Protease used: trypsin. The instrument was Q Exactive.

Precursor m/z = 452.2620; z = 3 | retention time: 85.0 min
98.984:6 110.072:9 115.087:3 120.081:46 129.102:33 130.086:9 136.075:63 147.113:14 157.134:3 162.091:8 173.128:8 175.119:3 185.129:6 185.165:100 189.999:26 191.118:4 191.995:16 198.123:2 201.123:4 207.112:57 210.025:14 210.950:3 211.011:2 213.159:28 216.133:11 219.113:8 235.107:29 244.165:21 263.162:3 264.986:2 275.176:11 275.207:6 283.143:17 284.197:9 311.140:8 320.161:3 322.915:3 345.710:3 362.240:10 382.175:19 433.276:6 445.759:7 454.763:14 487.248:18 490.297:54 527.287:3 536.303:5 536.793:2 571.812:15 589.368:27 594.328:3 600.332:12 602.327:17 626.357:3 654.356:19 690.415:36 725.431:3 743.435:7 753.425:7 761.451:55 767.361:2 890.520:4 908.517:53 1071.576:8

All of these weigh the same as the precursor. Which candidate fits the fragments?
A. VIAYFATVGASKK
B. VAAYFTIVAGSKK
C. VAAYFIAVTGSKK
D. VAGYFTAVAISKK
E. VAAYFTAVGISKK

VIAYFATVGASKK, option A. Matched ions (b and y): 16 for A, 5 for B, 5 for C, 3 for D and 3 for E.

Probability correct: 0.99
Ions assigned:
  185.165 a2
  136.075 imm. Y
  207.112 int AY-28
  761.451 y8
  490.297 y5
  908.517 y9
  120.081 imm. F
  690.415 y7
  129.102 y1-18
  235.107 int AY
  213.159 b2
  589.368 y6
  382.175 int AYF
  283.143 int YF-28
  571.812 y11^2
  454.763 y9^2
  147.113 y1
  216.133 int SK
  362.240 y3
  284.197 b3
  130.086 y1-17
  219.113 int FA
  1071.576 y10
  311.140 int YF
  173.128 int TV-28
  743.435 y8-18
  445.759 y9-18^2
  433.276 y4
  185.129 int IA
  275.207 y2
  201.123 int TV
  191.118 int FA-28
  527.287 y10-18^2
  345.710 y7^2
  157.134 int IA-28
  320.161 int FAT
  594.328 b5
  198.123 int SK-18